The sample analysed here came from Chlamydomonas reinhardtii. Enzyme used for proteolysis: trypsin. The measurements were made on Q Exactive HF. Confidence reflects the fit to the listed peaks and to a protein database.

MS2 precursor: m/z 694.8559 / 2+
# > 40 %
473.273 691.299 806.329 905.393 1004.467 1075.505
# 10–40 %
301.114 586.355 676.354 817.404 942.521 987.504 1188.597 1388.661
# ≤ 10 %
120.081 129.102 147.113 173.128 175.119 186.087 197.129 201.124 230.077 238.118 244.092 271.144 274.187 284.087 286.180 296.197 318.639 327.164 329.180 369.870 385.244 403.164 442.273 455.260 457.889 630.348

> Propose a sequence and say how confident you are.
VTLAVVDC(cam)C(cam)PVR (0.99)

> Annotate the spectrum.
905.393 = y7 | 1075.505 = y9 | 1004.467 = y8 | 806.329 = y6 | 691.299 = y5 | 1188.597 = y10 | 296.197 = b3-H2O | 175.119 = y1 | 385.244 = b4 | 201.124 = b2 | 274.187 = y2 | 197.129 = int PV | 173.128 = a2